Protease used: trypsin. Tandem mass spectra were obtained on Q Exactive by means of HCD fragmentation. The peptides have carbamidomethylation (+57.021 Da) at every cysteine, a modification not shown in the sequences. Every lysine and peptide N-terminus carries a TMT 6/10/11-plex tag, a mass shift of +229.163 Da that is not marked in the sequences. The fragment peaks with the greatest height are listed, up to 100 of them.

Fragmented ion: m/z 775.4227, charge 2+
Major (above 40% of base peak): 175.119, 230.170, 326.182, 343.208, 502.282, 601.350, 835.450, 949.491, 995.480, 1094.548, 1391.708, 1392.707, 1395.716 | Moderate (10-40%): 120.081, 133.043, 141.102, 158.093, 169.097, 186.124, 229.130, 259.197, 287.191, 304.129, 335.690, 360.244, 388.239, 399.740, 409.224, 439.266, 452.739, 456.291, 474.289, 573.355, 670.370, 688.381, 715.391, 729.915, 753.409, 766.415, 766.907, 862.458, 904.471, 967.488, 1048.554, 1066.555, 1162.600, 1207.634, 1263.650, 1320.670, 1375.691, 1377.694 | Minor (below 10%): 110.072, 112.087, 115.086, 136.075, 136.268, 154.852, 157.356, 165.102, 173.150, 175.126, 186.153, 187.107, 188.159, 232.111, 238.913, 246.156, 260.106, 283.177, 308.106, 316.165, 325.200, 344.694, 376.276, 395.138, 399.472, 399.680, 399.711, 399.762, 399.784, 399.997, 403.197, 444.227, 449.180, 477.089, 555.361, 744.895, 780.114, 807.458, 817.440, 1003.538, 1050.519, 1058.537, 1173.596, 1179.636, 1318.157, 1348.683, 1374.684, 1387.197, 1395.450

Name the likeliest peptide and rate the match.
GTNVSFCVLPAR
Confidence in the match: 99%
Runners-up: none close

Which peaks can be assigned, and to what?
175.119 = y1+ | 246.156 = y2+ | 343.208 = y3+ | 456.291 = y4+ | 555.361 = y5+ | 715.391 = y6+ | 862.458 = y7+ | 949.491 = y8+ | 1048.554 = y9+ | 1162.600 = y10+ | 1263.650 = y11+ | 287.191 = b1+ | 388.239 = b2+ | 502.282 = b3+ | 601.350 = b4+ | 688.381 = b5+ | 835.450 = b6+ | 995.480 = b7+ | 1094.548 = b8+ | 1207.634 = b9+ | 158.093 = y1-NH3+ | 229.130 = y2-NH3+ | 325.200 = y3-H2O+ | 326.182 = y3-NH3+ | 439.266 = y4-NH3+ | 670.370 = b5-H2O+ | 817.440 = b6-H2O+ | 259.197 = a1+ | 360.244 = a2+ | 474.289 = a3+ | 573.355 = a4+ | 807.458 = a6+ | 967.488 = a7+ | 1066.555 = a8+ | 1179.636 = a9+ | 766.415 = precursor-H2O++ | 766.907 = precursor-NH3++ | 141.102 = int(PA-CO) | 169.097 = int(PA) | 187.107 = int(VS) | 232.111 = int(CV-CO) | 260.106 = int(CV) | 308.106 = int(FC) | 395.138 = int(SFC) | 112.087 = imm(R-NH3) | 120.081 = imm(F) | 133.043 = imm(C(cam)) | 230.170 = intact tag